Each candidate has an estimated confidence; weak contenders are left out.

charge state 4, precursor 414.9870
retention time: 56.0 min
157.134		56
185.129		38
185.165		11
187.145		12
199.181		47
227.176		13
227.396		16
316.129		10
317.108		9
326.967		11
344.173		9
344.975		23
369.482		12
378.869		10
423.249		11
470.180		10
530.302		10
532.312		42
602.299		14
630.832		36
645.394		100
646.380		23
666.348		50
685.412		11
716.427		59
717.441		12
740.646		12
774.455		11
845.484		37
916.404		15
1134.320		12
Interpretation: IIVASDNVAKDDLRK [0.90]
Modified residues: none
Molecular formula: C71H125N21O24
Matched intensity: 29%
Protein: PTS system mannose-specific EIIAB component (manL, A0A0H2ZLY8)
Measured neutral mass: 1655.919 Da
Order not shown by the fragments: S5-V8, K10-K15
Fragment matches: {"199.181": "a2", "227.176": "b2", "317.108": "SDN internal", "423.249": "y7++", "630.832": "y11++", "666.348": "y12++", "774.455": "y6", "845.484": "y7"}

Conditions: organism=Streptococcus pneumoniae D39. Conditions of this sample: strain: D39; material: cell lysate; medium: C+Y medium; time: exponential phase (OD600 0.2); extract: GFP-Trap pull-down. The enzyme used for digestion was trypsin. Source instrument: Orbitrap Exploris 480.